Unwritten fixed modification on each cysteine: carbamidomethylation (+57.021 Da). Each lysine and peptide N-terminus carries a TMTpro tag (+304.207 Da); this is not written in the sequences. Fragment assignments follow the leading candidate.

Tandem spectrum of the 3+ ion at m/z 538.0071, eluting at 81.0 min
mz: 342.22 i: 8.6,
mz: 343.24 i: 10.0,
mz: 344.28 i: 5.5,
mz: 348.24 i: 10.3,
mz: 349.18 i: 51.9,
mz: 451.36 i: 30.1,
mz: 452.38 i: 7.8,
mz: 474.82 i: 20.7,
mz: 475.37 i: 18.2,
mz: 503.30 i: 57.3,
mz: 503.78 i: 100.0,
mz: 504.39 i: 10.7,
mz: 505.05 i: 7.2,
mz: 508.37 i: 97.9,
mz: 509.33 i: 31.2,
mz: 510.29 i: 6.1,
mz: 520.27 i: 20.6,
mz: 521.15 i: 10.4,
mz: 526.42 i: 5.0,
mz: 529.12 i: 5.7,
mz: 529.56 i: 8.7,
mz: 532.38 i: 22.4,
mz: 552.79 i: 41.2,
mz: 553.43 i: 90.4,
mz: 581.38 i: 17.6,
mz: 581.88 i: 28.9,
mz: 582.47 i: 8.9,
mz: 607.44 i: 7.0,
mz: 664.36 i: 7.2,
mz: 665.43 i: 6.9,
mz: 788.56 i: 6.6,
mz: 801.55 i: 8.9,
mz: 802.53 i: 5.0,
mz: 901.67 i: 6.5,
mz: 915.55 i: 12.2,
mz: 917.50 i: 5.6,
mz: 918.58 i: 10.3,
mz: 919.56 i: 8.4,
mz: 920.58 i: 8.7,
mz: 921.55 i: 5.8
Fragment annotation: y1 +K at 451.36; y2 +G at 508.37; y3 +V at 607.44; y4 +G at 664.36; b6 at 801.55; b7^2 +F at 474.82; b8^2 +G at 503.78; b9^2 +V at 552.79; b10^2 +G at 581.38; p-H2O^3 at 532.38; y1+i at 452.38; y2+i at 509.33; b6+i at 802.53
Best candidate: IVVAGGFGVGK, 99%
Elemental formula: C63[13C]14H128N14[15N]4O18; Theoretical neutral mass: 1611.0005 Da; Share of listed intensity explained: 48%; Neutral mass: 1610.999 Da; Stretches of unproven order: I1-G6

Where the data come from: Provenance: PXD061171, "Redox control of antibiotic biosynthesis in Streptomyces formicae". Species of origin: Streptomyces formicae. Sample details: material: whole-cell biomass; medium: SFM agar; time: 5 days growth. Enzymatic digestion was performed using trypsin. Instrument: Orbitrap Eclipse, CID. The fragment scans are low resolution (about ±0.5 m/z).